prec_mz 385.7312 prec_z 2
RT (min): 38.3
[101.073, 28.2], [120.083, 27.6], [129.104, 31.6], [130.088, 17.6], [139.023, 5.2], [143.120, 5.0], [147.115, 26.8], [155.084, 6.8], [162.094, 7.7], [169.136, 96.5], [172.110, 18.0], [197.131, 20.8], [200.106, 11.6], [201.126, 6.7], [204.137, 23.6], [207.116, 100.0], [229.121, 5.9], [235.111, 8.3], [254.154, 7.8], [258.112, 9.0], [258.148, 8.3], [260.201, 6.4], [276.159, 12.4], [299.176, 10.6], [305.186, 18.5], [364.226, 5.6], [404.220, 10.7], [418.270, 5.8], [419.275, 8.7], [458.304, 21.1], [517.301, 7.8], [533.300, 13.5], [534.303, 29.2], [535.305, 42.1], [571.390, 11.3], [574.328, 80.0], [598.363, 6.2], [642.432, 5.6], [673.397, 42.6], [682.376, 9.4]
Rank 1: PVGIQEK
Probability correct: 0.99
Modifications: none | Explained intensity: 50% | Cleavages seen: 6 of 6 | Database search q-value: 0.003 | From protein: DNA gyrase subunit B (gyrB, A0A1D2L125) | Organism: Brochothrix thermosphacta
Matched peaks: 101.073 Imm-Q | 129.104 y1-H2O | 130.088 y1-NH3 | 147.115 y1 | 169.136 a2 | 197.131 b2 | 254.154 b3 | 258.112 QE internal | 258.148 y2-H2O | 276.159 y2 | 299.176 GIQ internal | 404.220 y3 | 517.301 y4 | 574.328 y5 | 673.397 y6

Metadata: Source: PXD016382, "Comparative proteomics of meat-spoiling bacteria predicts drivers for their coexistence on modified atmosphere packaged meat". Experimental condition: material: bacterial cells; medium: meat simulation medium; time: exponential growth phase. The proteins were cleaved with trypsin. Peptides were fragmented with HCD and the spectra were recorded on Q Exactive HF-X.